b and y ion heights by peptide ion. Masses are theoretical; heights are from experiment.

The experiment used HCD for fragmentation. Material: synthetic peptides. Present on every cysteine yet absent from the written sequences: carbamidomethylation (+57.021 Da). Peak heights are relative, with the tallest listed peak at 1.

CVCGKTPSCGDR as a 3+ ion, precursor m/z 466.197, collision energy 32
1. 175.119:0.29 <y1+>
2. 260.106:0.22 <b2+>
3. 346.145:0.35 <y6++>
4. 507.198:0.19 <y4+>
5. 569.242:0.82 <y10++>
6. 594.230:0.27 <y5+>
7. 618.777:0.11 <y11++>
8. 691.283:1.00 <y6+>
9. 792.331:0.37 <y7+>

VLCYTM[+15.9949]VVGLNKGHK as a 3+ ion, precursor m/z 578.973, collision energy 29
1. 147.113:0.11 <y1+>
2. 213.160:0.22 <b2+>
3. 284.172:0.03 <y2+>
4. 292.169:0.20 <y5++>
5. 341.193:0.03 <y3+>
6. 348.711:0.02 <y6++>
7. 373.190:0.08 <b3+>
8. 377.222:0.01 <y7++>
9. 426.756:0.01 <y8++>
10. 469.288:0.03 <y4+>
11. 476.290:0.01 <y9++>
12. 549.808:0.06 <y10++>
13. 583.331:0.06 <y5+>
14. 600.332:0.22 <y11++>
15. 681.864:0.35 <y12++>
16. 696.415:0.03 <y6+>
17. 753.437:0.27 <y7+>
18. 761.879:1.00 <y13++>
19. 784.337:0.03 <b6+>
20. 818.421:0.24 <y14++>
21. 852.505:0.16 <y8+>
22. 883.405:0.02 <b7+>
23. 951.573:0.06 <y9+>
24. 1098.609:0.03 <y10+>
25. 1199.656:0.04 <y11+>

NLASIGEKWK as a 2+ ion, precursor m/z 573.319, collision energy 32
1. 147.113:0.08 <y1+>
2. 228.134:0.67 <b2+>
3. 299.171:0.27 <b3+>
4. 333.192:0.11 <y2+>
5. 380.721:0.02 <y6++>
6. 386.203:0.07 <b4+>
7. 424.237:0.05 <y7++>
8. 459.756:0.15 <y8++>
9. 461.287:0.11 <y3+>
10. 499.287:0.01 <b5+>
11. 516.298:0.09 <y9++>
12. 556.309:0.04 <b6+>
13. 590.330:0.03 <y4+>
14. 647.351:0.38 <y5+>
15. 760.435:0.20 <y6+>
16. 813.446:0.01 <b8+>
17. 847.467:0.62 <y7+>
18. 918.504:1.00 <y8+>
19. 999.526:0.02 <b9+>
20. 1031.588:0.02 <y9+>

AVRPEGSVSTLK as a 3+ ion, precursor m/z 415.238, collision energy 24
1. 147.113:0.13 <y1+>
2. 164.111:0.02 <b3++>
3. 171.113:0.08 <b2+>
4. 224.642:0.03 <y4++>
5. 260.197:0.07 <y2+>
6. 274.176:0.06 <y5++>
7. 277.158:0.05 <b5++>
8. 305.669:0.04 <b6++>
9. 317.692:0.02 <y6++>
10. 327.214:0.08 <b3+>
11. 346.203:0.01 <y7++>
12. 349.185:0.10 <b7++>
13. 361.245:0.09 <y3+>
14. 398.719:0.02 <b8++>
15. 442.235:0.02 <b9++>
16. 448.277:0.66 <y4+>
17. 459.251:0.07 <y9++>
18. 537.301:1.00 <y10++>
19. 547.345:0.22 <y5+>
20. 553.309:0.10 <b5+>
21. 586.835:0.51 <y11++>
22. 610.331:0.16 <b6+>
23. 634.377:0.07 <y6+>
24. 691.398:0.12 <y7+>
25. 697.363:0.37 <b7+>
26. 796.431:0.04 <b8+>
27. 820.441:0.03 <y8+>
28. 917.494:0.02 <y9+>

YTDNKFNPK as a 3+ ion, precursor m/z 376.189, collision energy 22
1. 147.113:0.02 <y1+>
2. 244.166:0.09 <y2+>
3. 253.142:0.01 <y4++>
4. 265.118:0.05 <b2+>
5. 317.190:0.02 <y5++>
6. 358.208:0.04 <y3+>
7. 374.211:0.36 <y6++>
8. 380.145:0.03 <b3+>
9. 431.725:0.32 <y7++>
10. 442.201:0.01 <b7++>
11. 482.248:1.00 <y8++>
12. 490.727:0.01 <b8++>
13. 494.188:0.01 <b4+>
14. 505.277:0.11 <y4+>
15. 622.283:0.01 <b5+>
16. 633.372:0.03 <y5+>
17. 747.415:0.03 <y6+>
18. 862.442:0.01 <y7+>
19. 883.394:0.01 <b7+>

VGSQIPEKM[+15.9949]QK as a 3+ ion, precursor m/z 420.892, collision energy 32
1. 147.113:0.03 <y1+>
2. 157.097:0.07 <b2+>
3. 244.129:0.01 <b3+>
4. 275.171:0.02 <y2+>
5. 275.655:0.01 <y4++>
6. 372.188:0.02 <b4+>
7. 388.702:0.18 <y6++>
8. 422.207:0.09 <y3+>
9. 445.244:0.04 <y7++>
10. 485.272:0.01 <b5+>
11. 509.273:0.01 <y8++>
12. 550.302:0.12 <y4+>
13. 552.790:0.04 <y9++>
14. 581.300:0.20 <y10++>
15. 679.344:0.04 <y5+>
16. 776.397:1.00 <y6+>
17. 889.481:0.08 <y7+>
18. 1017.540:0.01 <y8+>

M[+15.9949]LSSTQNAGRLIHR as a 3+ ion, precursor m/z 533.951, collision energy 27
1. 175.119:0.05 <y1+>
2. 261.127:0.14 <b2+>
3. 348.159:0.03 <b3+>
4. 376.238:0.01 <y6++>
5. 411.756:0.01 <y7++>
6. 468.778:0.03 <y8++>
7. 532.807:0.05 <y9++>
8. 583.331:0.06 <y10++>
9. 626.847:0.26 <y11++>
10. 670.363:1.00 <y12++>
11. 713.367:0.01 <b13++>
12. 726.905:0.12 <y13++>

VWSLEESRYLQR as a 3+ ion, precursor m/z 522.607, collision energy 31
1. 175.119:0.02 <y1+>
2. 286.155:0.06 <b2+>
3. 303.178:0.01 <y2+>
4. 373.187:0.01 <b3+>
5. 411.733:0.04 <y6++>
6. 416.262:0.01 <y3+>
7. 476.254:0.02 <y7++>
8. 540.775:0.04 <y8++>
9. 579.325:0.01 <y4+>
10. 597.317:0.08 <y9++>
11. 632.322:0.02 <b10++>
12. 640.833:1.00 <y10++>
13. 733.873:0.31 <y11++>
14. 1263.637:0.01 <b10+>

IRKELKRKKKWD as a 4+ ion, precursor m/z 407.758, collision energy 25
1. 134.045:0.20 <y1+>
2. 264.169:0.10 <b4++>
3. 308.875:0.04 <b7+++>
4. 367.901:1.00 <y8+++>
5. 398.287:0.17 <b3+>
6. 410.915:0.07 <y9+++>
7. 436.970:0.26 <b10+++>
8. 453.614:0.04 <y10+++>
9. 494.806:0.16 <y7++>
10. 498.996:0.53 <b11+++>
11. 505.647:0.24 <y11+++>
12. 527.330:0.33 <b4+>
13. 551.348:0.27 <y8++>
14. 615.870:0.05 <y9++>
15. 654.951:0.04 <b10++>

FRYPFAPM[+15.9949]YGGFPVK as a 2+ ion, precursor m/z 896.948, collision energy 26
1. 147.113:0.27 <y1+>
2. 304.177:0.21 <b2+>
3. 343.234:1.00 <y3+>
4. 467.240:0.08 <b3+>
5. 604.345:0.12 <y6+>
6. 711.361:0.07 <b5+>
7. 725.834:0.22 <b12++>
8. 767.409:0.04 <y7+>
9. 774.361:0.16 <b13++>
10. 782.398:0.60 <b6+>
11. 823.895:0.27 <b14++>
12. 1011.497:0.30 <y9+>
13. 1189.550:0.13 <b9+>
14. 1303.593:0.05 <b11+>
15. 1326.655:0.07 <y12+>
16. 1450.661:0.40 <b12+>
17. 1646.782:0.06 <b14+>

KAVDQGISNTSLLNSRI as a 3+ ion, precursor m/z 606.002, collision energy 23
1. 132.102:0.03 <y1+>
2. 245.143:0.01 <y4++>
3. 288.203:0.02 <y2+>
4. 299.208:0.04 <b3+>
5. 300.161:0.02 <b6++>
6. 301.685:0.07 <y5++>
7. 356.703:0.04 <b7++>
8. 358.227:0.09 <y6++>
9. 375.235:0.10 <y3+>
10. 400.219:0.05 <b8++>
11. 401.743:0.06 <y7++>
12. 414.235:0.03 <b4+>
13. 452.267:0.04 <y8++>
14. 457.241:0.04 <b9++>
15. 489.278:0.74 <y4+>
16. 507.764:0.42 <b10++>
17. 509.288:0.02 <y9++>
18. 551.280:0.08 <b11++>
19. 552.804:0.02 <y10++>
20. 599.315:0.29 <b6+>
21. 602.362:1.00 <y5+>
22. 607.822:0.08 <b12++>
23. 664.364:0.04 <b13++>
24. 701.886:0.01 <y13++>
25. 712.399:0.23 <b7+>
26. 715.446:0.47 <y6+>
27. 764.902:0.01 <b15++>
28. 799.431:0.10 <b8+>
29. 802.478:0.39 <y7+>
30. 842.952:0.11 <b16++>
31. 903.526:0.08 <y8+>
32. 913.474:0.11 <b9+>
33. 1014.521:0.07 <b10+>
34. 1017.569:0.03 <y9+>
35. 1101.553:0.10 <b11+>
36. 1104.601:0.04 <y10+>
37. 1214.638:0.05 <b12+>

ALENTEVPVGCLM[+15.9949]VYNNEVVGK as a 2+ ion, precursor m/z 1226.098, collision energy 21
1. 204.134:0.12 <y2+>
2. 303.203:0.09 <y3+>
3. 402.271:0.05 <y4+>
4. 428.214:0.04 <b4+>
5. 529.262:0.04 <b5+>
6. 645.357:0.04 <y6+>
7. 658.304:0.22 <b6+>
8. 721.344:0.02 <y12++>
9. 757.373:0.69 <b7+>
10. 759.400:0.09 <y7+>
11. 847.916:0.11 <y15++>
12. 897.450:0.09 <y16++>
13. 922.463:0.13 <y8+>
14. 953.494:0.12 <b9+>
15. 1010.515:0.02 <b10+>
16. 1012.495:0.03 <y18++>
17. 1021.531:0.05 <y9+>
18. 1069.516:0.05 <y19++>
19. 1134.038:0.04 <y20++>
20. 1168.567:0.05 <y10+>
21. 1170.546:0.02 <b11+>
22. 1190.580:0.02 <y21++>
23. 1281.651:0.03 <y11+>
24. 1283.630:0.02 <b12+>
25. 1441.681:0.04 <y12+>
26. 1498.703:0.17 <y13+>
27. 1529.734:0.04 <b14+>
28. 1694.824:1.00 <y15+>
29. 1793.892:0.08 <y16+>